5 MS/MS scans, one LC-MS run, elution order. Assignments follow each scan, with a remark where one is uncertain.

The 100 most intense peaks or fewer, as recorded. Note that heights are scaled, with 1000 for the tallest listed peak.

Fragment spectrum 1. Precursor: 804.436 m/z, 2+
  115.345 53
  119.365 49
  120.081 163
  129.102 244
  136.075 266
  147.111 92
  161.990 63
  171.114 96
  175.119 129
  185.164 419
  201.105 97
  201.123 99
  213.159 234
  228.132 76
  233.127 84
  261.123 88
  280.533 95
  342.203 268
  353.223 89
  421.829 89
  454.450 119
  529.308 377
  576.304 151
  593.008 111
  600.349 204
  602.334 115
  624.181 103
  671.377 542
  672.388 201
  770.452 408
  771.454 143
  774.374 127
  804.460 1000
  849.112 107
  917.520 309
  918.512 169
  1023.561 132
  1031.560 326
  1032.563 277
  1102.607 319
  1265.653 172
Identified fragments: 175.119 y_1; 529.308 y_5; 600.349 y_6; 671.377 y_7; 770.452 y_8; 917.520 y_9; 1031.560 y_10; 1102.607 y_11; 1265.653 y_12; 213.159 b_2; 342.203 b_3; 576.304 b_5; 185.164 a_2; 171.114 int(VA); 201.123 int(IS); 120.081 immonium F; 136.075 immonium Y; 771.454 y_8 isotope; 1032.563 y_10 isotope
Candidate: VIEYANFVAAPISGR selected as M+1 (prob. 0.99)
Order taken from the database: V1-I2, P11-G14

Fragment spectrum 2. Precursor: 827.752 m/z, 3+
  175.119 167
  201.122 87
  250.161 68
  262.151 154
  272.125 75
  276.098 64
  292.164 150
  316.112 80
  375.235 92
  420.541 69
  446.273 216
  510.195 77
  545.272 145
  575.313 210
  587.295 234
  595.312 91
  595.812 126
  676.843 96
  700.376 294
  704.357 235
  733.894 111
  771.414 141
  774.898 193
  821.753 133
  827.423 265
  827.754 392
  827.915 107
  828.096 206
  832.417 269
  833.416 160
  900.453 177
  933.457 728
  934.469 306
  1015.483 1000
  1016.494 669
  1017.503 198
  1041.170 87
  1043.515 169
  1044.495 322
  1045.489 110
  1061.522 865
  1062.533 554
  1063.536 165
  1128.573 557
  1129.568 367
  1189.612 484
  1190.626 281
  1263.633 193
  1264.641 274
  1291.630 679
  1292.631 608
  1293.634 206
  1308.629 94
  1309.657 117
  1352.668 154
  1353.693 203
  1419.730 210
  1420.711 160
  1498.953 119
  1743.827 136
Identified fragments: 175.119 y_1; 262.151 y_2; 375.235 y_3; 446.273 y_4; 575.313 y_5; 704.357 y_6; 832.417 y_7; 933.457 y_8; 1061.522 y_9; 1189.612 y_10; 595.312 y_10++; 1352.668 y_11; 676.843 y_11++; 587.295 b_5; 700.376 b_6; 771.414 b_7; 900.453 b_8; 1015.483 b_9; 1128.573 b_10; 1291.630 b_11; 1419.730 b_12; 1043.515 y_9-H2O; 1044.495 y_9-NH3; 1263.633 a_11; 827.423 precursor+++; 201.122 int(IS); 292.164 int(YK); 316.112 int(AED); 595.812 y_10++ isotope; 827.754 precursor+++ isotope; 828.096 precursor+++ 2nd isotope; 833.416 y_7 isotope; 934.469 y_8 isotope; 1016.494 b_9 isotope; 1017.503 b_9 2nd isotope; 1062.533 y_9 isotope; 1063.536 y_9 2nd isotope; 1129.568 b_10 isotope; 1264.641 a_11 isotope; 1292.631 b_11 isotope; 1293.634 b_11 2nd isotope
Candidate: RGFPEIAEDLYKQTQEEAISR selected as M+1 (prob. 0.99)
Order taken from the database: R1-E5

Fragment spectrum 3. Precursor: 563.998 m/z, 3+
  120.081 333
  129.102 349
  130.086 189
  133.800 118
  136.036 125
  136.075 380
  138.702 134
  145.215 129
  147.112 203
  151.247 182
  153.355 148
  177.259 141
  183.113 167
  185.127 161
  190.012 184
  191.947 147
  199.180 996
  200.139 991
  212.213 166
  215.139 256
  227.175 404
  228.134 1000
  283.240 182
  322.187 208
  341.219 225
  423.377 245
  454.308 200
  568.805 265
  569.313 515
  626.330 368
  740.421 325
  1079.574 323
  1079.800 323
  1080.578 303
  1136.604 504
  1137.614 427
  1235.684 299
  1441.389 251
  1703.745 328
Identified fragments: 147.112 y_1; 626.330 y_5; 1079.574 y_9; 1136.604 y_10; 568.805 y_10++; 1235.684 y_11; 227.175 b_2; 341.219 b_3; 454.308 b_4; 129.102 y_1-H2O; 130.086 y_1-NH3; 199.180 a_2; 120.081 immonium F; 1080.578 y_9 isotope; 1137.614 y_10 isotope
Candidate: LLNIVGPDKIFFGQK selected as M+1 (prob. 0.99)
Order taken from the database: P7-I10, F11-Q14

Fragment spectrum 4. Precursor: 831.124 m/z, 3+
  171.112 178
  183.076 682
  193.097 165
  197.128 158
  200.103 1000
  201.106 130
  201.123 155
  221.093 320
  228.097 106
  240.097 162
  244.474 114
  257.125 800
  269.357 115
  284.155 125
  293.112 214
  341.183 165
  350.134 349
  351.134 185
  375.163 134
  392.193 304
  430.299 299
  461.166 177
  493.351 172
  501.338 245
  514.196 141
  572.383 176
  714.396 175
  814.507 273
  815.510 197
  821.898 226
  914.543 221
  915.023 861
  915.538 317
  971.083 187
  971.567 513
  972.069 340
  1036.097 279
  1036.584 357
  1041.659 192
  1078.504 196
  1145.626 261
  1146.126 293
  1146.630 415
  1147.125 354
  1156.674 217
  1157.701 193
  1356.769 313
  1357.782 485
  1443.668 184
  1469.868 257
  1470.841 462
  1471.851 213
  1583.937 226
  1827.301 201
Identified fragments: 430.299 y_4; 501.338 y_5; 572.383 y_6; 814.507 y_8; 1041.659 y_10; 1156.674 y_11; 1356.769 y_13; 1469.868 y_14; 914.543 y_18++; 971.083 y_19++; 1145.626 y_22++; 200.103 b_2; 257.125 b_3; 183.076 b_2-NH3; 240.097 b_3-NH3; 171.112 int(IG); 193.097 int(GY-CO); 201.123 int(SL); 221.093 int(GY); 293.112 int(YE); 350.134 int(GYE); 201.106 b_2 isotope; 351.134 int(GYE) isotope; 815.510 y_8 isotope; 1146.126 y_22++ isotope; 1146.630 y_22++ 2nd isotope; 1147.125 y_22++ 3rd isotope; 1357.782 y_13 isotope
Candidate: AQGYEIGTSLLEADKVELAAGLLK selected as M+2 (prob. 0.99)
Order taken from the database: A1-Q2, Y4-E5, G7-L10, E12-A13, K15-V16, E17-L18, G21-K24

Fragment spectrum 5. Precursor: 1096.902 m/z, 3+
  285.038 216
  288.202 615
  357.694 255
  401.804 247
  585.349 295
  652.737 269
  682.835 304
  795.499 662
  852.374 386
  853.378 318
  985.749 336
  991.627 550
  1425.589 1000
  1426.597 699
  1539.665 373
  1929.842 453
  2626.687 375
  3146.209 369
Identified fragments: 288.202 y_2; 852.374 y_7; 1425.589 y_13; 585.349 b_5; 795.499 b_7; 991.627 b_9; 853.378 y_7 isotope; 1426.597 y_13 isotope
Candidate: KIETLPIPVIAAIN(+0.98)GFALGGGC(+57.02)ELSMAC(+57.02)DIR selected as M+1 (prob. 0.55); alternatively anything else (prob. 0.45)

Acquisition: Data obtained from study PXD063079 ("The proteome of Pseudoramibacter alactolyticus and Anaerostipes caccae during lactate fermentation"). Species listed for the study: Anaerostipes caccae and Pseudoramibacter alactolyticus. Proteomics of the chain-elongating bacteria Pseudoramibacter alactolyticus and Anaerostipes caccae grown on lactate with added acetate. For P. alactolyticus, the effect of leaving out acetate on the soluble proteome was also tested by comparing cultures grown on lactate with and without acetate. Sample conditions: material: cells; time: mid-exponential phase. The proteins were cleaved with trypsin. Recorded with HCD fragmentation (instrument: Q Exactive).